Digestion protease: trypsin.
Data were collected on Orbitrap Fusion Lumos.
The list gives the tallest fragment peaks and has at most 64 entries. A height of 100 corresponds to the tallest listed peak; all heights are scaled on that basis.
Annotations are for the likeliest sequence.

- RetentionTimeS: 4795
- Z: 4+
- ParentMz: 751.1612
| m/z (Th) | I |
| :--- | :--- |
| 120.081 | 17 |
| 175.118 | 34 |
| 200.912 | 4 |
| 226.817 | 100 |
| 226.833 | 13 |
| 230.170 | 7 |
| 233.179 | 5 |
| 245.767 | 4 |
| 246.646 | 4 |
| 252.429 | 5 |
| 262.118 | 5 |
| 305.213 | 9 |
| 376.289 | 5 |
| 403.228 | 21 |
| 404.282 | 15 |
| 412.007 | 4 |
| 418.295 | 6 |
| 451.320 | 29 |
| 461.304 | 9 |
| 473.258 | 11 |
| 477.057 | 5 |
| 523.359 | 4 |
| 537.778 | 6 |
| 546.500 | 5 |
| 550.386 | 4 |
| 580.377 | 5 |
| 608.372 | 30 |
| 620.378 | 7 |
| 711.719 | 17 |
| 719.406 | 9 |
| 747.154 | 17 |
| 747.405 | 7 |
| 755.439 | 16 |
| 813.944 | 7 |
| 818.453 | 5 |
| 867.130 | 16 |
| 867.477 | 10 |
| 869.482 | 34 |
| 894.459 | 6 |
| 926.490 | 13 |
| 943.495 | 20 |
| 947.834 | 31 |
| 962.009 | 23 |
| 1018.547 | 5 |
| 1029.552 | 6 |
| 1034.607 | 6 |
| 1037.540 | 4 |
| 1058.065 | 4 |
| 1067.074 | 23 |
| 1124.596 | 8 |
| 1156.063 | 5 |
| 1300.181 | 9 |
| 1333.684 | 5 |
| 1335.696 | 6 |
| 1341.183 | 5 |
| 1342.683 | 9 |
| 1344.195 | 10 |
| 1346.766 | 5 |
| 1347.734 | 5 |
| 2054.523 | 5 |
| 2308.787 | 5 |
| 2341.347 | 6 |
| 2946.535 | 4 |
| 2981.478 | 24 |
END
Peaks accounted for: Imm-F (120.081), y1 (175.118), int(FN) (262.118), whole tag (305.213), a1 (376.289), y3 (403.228), b1 (404.282), b2 (461.304), y8^2+ (473.258), y9^2+ (537.778), a3 (580.377), b3 (608.372), y16^3+ (711.719), b4 (755.439), y11^2+ (818.453), b18^3+ (867.130), b5 (869.482), y13^2+ (926.490), y14^2+ (962.009), y15^2+ (1018.547), y16-H2O^2+ (1058.065), y16^2+ (1067.074), b19-H2O^2+ (1347.734)
Likeliest peptide: (+304.21)-VGFFNPIASEK(+304.21)EEGTRLDLDR (99%)
Mass error: -0.3 ppm | Explained intensity: 43% | Neutral mass: 3000.616 Da | Residues whose order the peaks leave open: S9-E10, K11-E12, G14-D18, L19-D20